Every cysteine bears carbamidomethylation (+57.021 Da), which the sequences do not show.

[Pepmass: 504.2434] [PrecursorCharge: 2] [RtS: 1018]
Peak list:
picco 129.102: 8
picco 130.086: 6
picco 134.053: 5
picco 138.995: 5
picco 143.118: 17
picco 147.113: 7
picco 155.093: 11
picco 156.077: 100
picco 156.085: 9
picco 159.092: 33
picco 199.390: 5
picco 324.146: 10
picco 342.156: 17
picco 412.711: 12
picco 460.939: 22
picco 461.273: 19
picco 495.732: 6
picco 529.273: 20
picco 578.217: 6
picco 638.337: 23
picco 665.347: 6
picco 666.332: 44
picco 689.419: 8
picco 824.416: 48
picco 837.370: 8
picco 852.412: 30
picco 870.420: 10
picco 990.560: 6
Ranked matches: {"GISRDHWH": 0.98}
PTMs: none
Chemical formula: C44H62N16O12
Monoisotopic mass: 1006.4733 Da
Bond coverage: 4 of 7
Neutral mass: 1006.472 Da
Cleavage: one end was not made by the enzyme
Stretches of unproven order: G1-I2, S3-D5
Peak annotations: 143.118 = a2, 156.077 = y1, 159.092 = Imm-W, 324.146 = y2-H2O, 342.156 = y2, 495.732 = precursor-NH3^2, 529.273 = b5, 638.337 = a6, 666.332 = b6, 824.416 = a7, 837.370 = y6, 852.412 = b7

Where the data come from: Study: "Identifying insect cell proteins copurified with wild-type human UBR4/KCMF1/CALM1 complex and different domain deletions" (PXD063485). Sampled organism(s): Trichoplusia ni. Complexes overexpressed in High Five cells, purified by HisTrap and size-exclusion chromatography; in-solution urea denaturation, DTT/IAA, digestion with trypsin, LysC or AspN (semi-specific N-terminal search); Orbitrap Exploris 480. Recorded for this sample: strain: High Five cells; material: purified recombinant human UBR4/KCMF1/CALM1 complex with copurified insect proteins; extract: HisTrap affinity and size-exclusion purification. The digest was prepared with trypsin. Note that the data were acquired on Orbitrap Exploris 480 with HCD fragmentation.